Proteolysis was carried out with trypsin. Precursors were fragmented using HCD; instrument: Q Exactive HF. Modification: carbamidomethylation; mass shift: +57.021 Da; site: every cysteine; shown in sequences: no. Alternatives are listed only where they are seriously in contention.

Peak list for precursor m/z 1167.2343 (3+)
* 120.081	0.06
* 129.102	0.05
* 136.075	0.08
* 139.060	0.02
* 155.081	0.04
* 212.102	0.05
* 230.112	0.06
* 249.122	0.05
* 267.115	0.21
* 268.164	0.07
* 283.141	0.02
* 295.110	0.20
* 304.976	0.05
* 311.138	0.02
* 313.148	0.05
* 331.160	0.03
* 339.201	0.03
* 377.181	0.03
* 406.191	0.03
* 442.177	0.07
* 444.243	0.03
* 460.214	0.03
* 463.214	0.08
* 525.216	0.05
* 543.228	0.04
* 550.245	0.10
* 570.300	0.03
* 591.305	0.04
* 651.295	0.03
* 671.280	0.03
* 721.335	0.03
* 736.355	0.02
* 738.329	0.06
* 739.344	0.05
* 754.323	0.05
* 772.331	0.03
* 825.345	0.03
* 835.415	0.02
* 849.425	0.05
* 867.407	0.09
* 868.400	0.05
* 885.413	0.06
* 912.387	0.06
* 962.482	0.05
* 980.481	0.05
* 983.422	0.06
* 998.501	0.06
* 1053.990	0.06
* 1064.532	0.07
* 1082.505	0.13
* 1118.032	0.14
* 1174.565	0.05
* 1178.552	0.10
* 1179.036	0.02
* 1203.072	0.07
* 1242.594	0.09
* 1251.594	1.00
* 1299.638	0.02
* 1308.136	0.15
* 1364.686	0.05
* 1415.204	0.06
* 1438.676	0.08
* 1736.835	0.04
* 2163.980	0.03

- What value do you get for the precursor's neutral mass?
  3498.681 Da. Working: subtract the proton mass 1.00728 from the m/z, then multiply by 3.

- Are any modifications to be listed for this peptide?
  Negative.

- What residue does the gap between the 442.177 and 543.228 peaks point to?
  It works out to 101.051, which fits threonine (T) (residue mass 101.048).

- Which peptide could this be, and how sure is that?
    MYFTQTLLPGLAGPSGEAARPTTGVASSSTSGSGDK - firm

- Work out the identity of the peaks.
  m/z 1251.59: y28++
m/z 267.12: a2+
m/z 295.11: b2+
m/z 1308.14: y29++
m/z 1118.03: y25++
m/z 1082.51: y12+
m/z 550.25: y6+
m/z 1242.59: y28-H2O++
m/z 867.41: b7-H2O+
m/z 1438.68: y16+
m/z 136.08: immonium Y
m/z 463.21: y5+
m/z 442.18: b3+
m/z 268.16: internal LPG
m/z 1203.07: y27++
m/z 1415.20: y31++
m/z 120.08: immonium F
m/z 738.33: y8+
m/z 998.50: b8+
m/z 885.41: b7+
m/z 983.42: y11+
m/z 230.11: internal TQ
m/z 912.39: y10+
m/z 1053.99: y23++
m/z 249.12: internal FT
m/z 1364.69: y30++
m/z 868.40: b7-NH3+
m/z 1174.57: y26++
m/z 212.10: internal TQ-H2O
m/z 980.48: b8-H2O+
m/z 754.32: b6-H2O+
m/z 313.15: internal AGPS
m/z 525.22: b4-H2O+
m/z 129.10: y1-H2O+
m/z 543.23: b4+
m/z 155.08: internal PG
m/z 1736.84: y19+
m/z 339.20: internal PGLA
m/z 2163.98: y24+
m/z 406.19: y4+
m/z 772.33: b6+
m/z 377.18: internal FTQ
m/z 651.30: y7+
m/z 331.16: internal TQT
m/z 444.24: internal TQTL
m/z 671.28: b5+
m/z 825.35: y9+
m/z 283.14: internal YF-CO
m/z 1299.64: y29-NH3++
m/z 311.14: internal YF